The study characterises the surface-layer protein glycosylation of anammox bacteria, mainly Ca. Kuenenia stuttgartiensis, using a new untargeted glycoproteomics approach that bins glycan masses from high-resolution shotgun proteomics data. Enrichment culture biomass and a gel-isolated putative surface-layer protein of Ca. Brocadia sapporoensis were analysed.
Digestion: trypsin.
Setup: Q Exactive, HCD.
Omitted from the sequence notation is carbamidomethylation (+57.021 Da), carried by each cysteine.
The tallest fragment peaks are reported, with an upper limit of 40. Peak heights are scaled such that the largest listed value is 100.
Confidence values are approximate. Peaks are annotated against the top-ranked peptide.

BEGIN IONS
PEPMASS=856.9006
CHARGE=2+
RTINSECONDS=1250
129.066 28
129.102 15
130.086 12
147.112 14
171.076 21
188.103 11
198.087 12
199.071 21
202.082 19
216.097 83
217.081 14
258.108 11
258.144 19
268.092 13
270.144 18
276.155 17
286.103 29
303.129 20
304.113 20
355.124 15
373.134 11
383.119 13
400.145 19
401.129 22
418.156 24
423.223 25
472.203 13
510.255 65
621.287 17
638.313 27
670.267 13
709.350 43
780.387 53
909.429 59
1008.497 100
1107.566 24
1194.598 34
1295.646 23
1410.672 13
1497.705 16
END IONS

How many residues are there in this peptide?
16 residues in total.

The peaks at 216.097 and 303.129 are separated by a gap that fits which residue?
They sit 87.032 apart, and that matches serine (S) (residue mass 87.032).

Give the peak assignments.
147.112 [y1 +K] | 276.155 [y2 +E] | 423.223 [y3 +F] | 510.255 [y4 +S] | 638.313 [y5 +Q] | 709.350 [y6 +A] | 780.387 [y7 +A] | 909.429 [y8 +E] | 1008.497 [y9 +V] | 1107.566 [y10 +V] | 1194.598 [y11 +S] | 1295.646 [y12 +T] | 1410.672 [y13 +D] | 1497.705 [y14 +S] | 216.097 [b2 +TN] | 303.129 [b3 +S] | 418.156 [b4 +D] | 129.102 [y1-H2O] | 130.086 [y1-NH3] | 258.144 [y2-H2O] | 621.287 [y5-NH3] | 198.087 [b2-H2O] | 199.071 [b2-NH3] | 286.103 [b3-NH3] | 400.145 [b4-H2O] | 401.129 [b4-NH3] | 188.103 [a2] | 202.082 [int. NS] | 217.081 [int. DT] | 304.113 [int. SDT]

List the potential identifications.
TNSDTSVVEAAQSFEK, 99%